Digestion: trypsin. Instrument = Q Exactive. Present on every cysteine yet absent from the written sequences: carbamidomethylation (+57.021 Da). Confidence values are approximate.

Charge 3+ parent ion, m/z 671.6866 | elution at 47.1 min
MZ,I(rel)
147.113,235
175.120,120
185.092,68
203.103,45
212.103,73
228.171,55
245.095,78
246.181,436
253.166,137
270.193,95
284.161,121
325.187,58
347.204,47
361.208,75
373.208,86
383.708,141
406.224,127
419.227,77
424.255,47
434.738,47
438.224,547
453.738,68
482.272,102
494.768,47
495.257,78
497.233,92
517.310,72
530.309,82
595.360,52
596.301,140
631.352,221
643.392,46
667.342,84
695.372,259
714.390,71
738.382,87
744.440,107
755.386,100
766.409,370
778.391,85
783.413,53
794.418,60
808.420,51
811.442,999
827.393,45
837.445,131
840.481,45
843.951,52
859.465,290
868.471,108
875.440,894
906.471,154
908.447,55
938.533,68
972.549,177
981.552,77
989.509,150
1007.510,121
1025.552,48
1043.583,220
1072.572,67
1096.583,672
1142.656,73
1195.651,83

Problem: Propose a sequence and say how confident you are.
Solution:
* VPAGVGDVAASTLPM[+15.9949]NGLTAR, probability 99%

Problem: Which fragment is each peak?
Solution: 175.120 y_1 | 347.204 y_3 | 517.310 y_5 | 631.352 y_6 | 778.391 y_7 | 875.440 y_8 | 438.224 y_8^2 | 494.768 y_9^2 | 325.187 b_4 | 424.255 b_5 | 596.301 b_7 | 695.372 b_8 | 766.409 b_9 | 837.445 b_10 | 714.390 y_7-CH4SO | 811.442 y_8-CH4SO | 406.224 y_8-CH4SO^2 | 906.471 b_11-H2O | 1007.510 b_12-H2O | 373.208 internal ASTL | 497.233 internal PAGVGD